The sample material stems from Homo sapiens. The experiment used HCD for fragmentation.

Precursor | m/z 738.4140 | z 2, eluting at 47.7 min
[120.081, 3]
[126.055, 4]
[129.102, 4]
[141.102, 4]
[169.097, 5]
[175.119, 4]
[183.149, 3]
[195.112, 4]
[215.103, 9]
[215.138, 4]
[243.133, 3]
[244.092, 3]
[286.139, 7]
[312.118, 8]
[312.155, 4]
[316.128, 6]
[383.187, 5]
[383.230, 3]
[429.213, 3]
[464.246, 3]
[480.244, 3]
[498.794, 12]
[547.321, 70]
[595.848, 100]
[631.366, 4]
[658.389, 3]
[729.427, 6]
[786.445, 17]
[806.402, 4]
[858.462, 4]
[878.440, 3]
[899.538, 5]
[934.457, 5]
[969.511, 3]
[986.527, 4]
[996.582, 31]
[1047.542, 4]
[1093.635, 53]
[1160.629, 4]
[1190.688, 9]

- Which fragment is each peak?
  {"y1": 175.119, "y7": 729.427, "y8": 786.445, "y9": 899.538, "y10": 996.582, "y10++": 498.794, "y11": 1093.635, "y11++": 547.321, "y12": 1190.688, "y12++": 595.848, "y13++": 631.366, "b2": 215.103, "b3": 286.139, "b5": 480.244, "internal-AP-CO": 141.102, "internal-AP": 169.097, "internal-PP": 195.112, "internal-EL-CO": 215.138, "internal-EL": 243.133}

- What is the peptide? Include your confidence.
  VDAPPPLGGAELALR 0.99

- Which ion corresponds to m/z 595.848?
  The ion at m/z 595.848 is y12++, corresponding to the last 12 residues (PPPLGGAELALR), charge 2+.